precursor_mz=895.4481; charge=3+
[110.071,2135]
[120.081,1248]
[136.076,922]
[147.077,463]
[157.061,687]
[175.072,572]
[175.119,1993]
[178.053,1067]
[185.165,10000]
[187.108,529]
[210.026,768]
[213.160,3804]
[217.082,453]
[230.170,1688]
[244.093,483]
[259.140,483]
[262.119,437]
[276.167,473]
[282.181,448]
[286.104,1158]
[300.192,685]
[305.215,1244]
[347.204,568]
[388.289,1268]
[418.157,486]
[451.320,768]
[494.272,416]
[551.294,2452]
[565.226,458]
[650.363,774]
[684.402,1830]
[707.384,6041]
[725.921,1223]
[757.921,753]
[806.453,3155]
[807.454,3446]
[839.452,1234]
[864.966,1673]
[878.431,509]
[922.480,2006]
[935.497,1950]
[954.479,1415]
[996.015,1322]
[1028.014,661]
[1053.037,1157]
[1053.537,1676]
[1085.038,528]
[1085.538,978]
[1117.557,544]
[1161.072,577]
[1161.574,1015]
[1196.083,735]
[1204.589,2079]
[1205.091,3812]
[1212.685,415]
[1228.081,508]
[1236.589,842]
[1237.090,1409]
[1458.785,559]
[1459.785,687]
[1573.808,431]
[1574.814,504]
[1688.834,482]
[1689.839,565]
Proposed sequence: LVSSENFDDYM[+15.9949]K[+304.2071]EVGVGFATR - near certain
Modified residues: oxidation on M11 and a TMTpro tag on K12 | Elemental formula: C112[13C]7H183N27[15N]2O39S | Precursor mass error: +3.7 ppm | Cleavages seen: 17 of 20 | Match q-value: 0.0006 | Source protein: Fatty acid-binding protein, adipocyte (Fabp4, P04117) | Position in protein: 11-31 | Organism: Mus musculus
Fragment annotation:
ion	m/z
y1	175.12
y2	276.17
y3	347.20
y4	494.27
y5	551.29
y6	650.36
y7	707.38
y8	806.45
y9	935.50
y10++	684.40
y11++	757.92
y12++	839.45
y14++	954.48
y15++	1028.01
y16++	1085.04
y19++	1236.59
b2	213.16
b3	300.19
b19++	1205.09
y2-NH3	259.14
y11-CH4SO++	725.92
y12-CH4SO++	807.45
y14-CH4SO++	922.48
y15-CH4SO++	996.02
y16-CH4SO++	1053.04
y19-CH4SO++	1204.59
y19-NH3++	1228.08
b3-H2O	282.18
b19-H2O++	1196.08
a2	185.17
internal-SS-CO	147.08
internal-SS-H2O	157.06
internal-SS	175.07
internal-VS	187.11
internal-SE	217.08
internal-EN	244.09
internal-NF	262.12
internal-SSEN	418.16
imm(F)	120.08
imm(Y)	136.08
cleaved tag	305.22
y16-CH4SO++ isotope	1053.54
y16++ isotope	1085.54
y19++ isotope	1237.09

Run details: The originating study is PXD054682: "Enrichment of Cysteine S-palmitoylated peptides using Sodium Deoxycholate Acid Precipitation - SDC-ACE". The study covers Acyrthosiphon pisum and Mus musculus. Conditions of this sample: material: tissue membrane protein fraction (pooled TMT mix of six tissues); tmt channels: kidney, heart, brain, liver, brown adipose tissue, white adipose tissue (2 replicates each), tissue mixture; extract: SDC-ACE enriched de-palmitoylated peptides; method: TMTpro labelling, high pH RP fractionation, Orbitrap Exploris 480, HCD; fraction: high pH fraction 04. Proteins were digested with trypsin. Dissociation method: HCD.